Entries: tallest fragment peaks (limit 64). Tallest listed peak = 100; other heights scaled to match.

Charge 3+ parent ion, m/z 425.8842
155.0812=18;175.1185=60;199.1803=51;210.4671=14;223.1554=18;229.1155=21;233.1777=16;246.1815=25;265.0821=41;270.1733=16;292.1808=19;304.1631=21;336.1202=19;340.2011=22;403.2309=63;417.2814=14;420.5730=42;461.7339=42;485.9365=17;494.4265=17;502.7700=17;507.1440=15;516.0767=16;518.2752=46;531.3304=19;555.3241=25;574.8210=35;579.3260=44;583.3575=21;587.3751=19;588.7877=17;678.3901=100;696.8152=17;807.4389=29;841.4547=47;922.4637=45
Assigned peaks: y_1+ +R = 175.12, y_4+ +FEK = 579.33, y_5+ +V = 678.39, y_6+ +Y = 841.45, y_7++ +Y = 502.77, y_9++ +GD = 588.79, internal GDY = 336.12
ID: VGDYYVFEKR
Certainty: firm, 99%
Modified residues: none; Precursor mass error: +1.0 ppm; Explained intensity: 29%; Bond coverage: 6 of 9; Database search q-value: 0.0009; From protein: Small ribosomal subunit protein bS16 (rpsP, O66523); Position in protein: 92-101; Order not shown by the fragments: G2-D3, F7-K9

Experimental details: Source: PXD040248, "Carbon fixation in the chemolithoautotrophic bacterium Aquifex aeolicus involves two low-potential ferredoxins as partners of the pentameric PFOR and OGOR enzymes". Sample origin: Aquifex aeolicus. Sample conditions: strain: VF5; material: cells; medium: SME mineral medium with H2/CO2 and thiosulfate; time: late exponential phase; extract: soluble fraction. Cleavage enzyme: trypsin. Run on Q Exactive, fragmented with HCD.